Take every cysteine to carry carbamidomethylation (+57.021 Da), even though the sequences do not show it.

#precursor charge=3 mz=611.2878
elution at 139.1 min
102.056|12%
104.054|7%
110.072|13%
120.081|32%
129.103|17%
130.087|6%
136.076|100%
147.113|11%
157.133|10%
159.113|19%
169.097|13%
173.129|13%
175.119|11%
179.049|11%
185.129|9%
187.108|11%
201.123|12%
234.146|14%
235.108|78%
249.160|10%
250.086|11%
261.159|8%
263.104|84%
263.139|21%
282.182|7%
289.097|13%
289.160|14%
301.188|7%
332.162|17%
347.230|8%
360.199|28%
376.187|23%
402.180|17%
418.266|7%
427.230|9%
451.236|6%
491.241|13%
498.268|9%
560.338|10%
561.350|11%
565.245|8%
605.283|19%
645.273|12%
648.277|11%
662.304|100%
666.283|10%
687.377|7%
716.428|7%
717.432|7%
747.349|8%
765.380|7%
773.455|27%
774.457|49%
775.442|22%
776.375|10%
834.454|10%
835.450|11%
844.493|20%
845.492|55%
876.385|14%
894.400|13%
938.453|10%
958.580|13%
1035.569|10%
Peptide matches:
1) CQLYTVEYLGNMAGGR, very high
Mods: only the fixed ones | Precursor mass error: +1.2 ppm | Cleavages seen: 10 of 15 | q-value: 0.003 | Source protein: Bleomycin hydrolase (BLMH, P87362) | Residues: 281-296 | Neutral mass: 1830.842 Da | Specificity: one end was not made by the enzyme | Stretches of unproven order: C1-Q2, T5-E7, Y8-L9
Peaks accounted for: 102.06 imm E, 104.05 imm M, 136.08 imm Y, 175.12 y1, 289.10 b2, 289.16 y3, 360.20 y4, 402.18 b3, 491.24 y5, 565.25 b4, 605.28 y6, 645.27 y7-NH3, 648.28 b5-H2O, 662.30 y7, 747.35 b6-H2O, 876.39 b7-H2O, 894.40 b7, 938.45 y9

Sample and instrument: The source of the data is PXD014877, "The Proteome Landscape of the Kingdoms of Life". The sample: organism: Gallus gallus; fraction: high-pH fraction 7. The peptides result from digestion with trypsin. Fragmentation: HCD; instrument: Q Exactive.